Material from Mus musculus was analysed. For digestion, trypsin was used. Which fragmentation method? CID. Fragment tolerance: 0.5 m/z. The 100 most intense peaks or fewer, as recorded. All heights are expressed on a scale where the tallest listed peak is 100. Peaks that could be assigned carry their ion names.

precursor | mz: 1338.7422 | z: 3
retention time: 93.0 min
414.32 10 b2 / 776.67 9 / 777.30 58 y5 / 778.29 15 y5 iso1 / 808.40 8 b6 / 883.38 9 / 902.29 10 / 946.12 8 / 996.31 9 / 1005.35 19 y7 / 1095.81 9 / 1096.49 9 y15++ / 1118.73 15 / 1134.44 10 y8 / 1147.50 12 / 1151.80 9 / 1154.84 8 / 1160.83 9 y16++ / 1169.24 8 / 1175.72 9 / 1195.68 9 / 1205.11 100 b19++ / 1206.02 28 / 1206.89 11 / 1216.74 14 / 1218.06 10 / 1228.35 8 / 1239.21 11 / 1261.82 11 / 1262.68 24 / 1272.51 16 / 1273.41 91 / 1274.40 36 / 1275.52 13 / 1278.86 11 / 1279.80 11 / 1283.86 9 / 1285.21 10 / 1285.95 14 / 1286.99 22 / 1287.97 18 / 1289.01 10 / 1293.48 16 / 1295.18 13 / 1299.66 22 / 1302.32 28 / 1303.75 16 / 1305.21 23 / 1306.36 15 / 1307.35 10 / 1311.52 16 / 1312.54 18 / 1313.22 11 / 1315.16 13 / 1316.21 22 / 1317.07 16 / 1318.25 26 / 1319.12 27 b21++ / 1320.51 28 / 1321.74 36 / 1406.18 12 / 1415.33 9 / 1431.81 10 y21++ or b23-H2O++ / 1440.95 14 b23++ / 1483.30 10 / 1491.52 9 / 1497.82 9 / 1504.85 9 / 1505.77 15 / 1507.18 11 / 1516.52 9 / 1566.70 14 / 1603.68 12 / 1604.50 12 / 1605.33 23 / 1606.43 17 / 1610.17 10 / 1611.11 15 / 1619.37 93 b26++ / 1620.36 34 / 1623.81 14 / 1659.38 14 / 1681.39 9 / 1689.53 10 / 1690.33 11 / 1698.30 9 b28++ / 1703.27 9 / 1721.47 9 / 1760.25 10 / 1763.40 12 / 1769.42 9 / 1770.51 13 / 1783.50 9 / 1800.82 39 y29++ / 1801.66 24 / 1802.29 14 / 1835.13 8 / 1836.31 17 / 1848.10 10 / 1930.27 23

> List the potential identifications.
1. [TMT6plex]-IAPALISSGISVVEQEK[TMT6plex]LDNLMLELDGTENK[TMT6plex] - 99%

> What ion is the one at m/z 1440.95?
Assignment for m/z 1440.95: b23++, i.e. the first 23 residues (IAPALISSGISVVEQEKLDNLML), charge 2+.